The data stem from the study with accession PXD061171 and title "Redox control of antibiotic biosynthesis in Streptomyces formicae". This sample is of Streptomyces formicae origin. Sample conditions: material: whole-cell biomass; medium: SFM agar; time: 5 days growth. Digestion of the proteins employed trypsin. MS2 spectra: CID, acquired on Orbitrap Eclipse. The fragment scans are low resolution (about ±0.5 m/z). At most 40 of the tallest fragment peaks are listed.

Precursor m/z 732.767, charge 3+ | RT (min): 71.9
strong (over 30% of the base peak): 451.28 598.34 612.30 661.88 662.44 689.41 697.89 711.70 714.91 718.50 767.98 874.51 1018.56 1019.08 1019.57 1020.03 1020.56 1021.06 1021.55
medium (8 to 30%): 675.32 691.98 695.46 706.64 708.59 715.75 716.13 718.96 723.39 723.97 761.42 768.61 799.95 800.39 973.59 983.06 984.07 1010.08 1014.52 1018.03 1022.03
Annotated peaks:
451.28 y1
598.34 y2
761.42 y3
874.51 y4
973.59 y5
767.98 y7 2+
612.30 b6 2+
661.88 b7 2+
718.50 b8 2+
799.95 b9 2+
Possible sequences:
1. (tmtpro)-ANGDK(tmtpro)EVLYFK(tmtpro) (near certain)
Modified residues: a TMTpro tag on the N-terminus, a TMTpro tag on K5 and a TMTpro tag on K11
Chemical formula: C83[13C]21H165N17[15N]6O27
Monoisotopic mass: 2195.2772 Da
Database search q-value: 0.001
Organism: Streptomyces formicae
Precursor neutral mass: 2195.279 Da
Peptide ends: one end was not made by the enzyme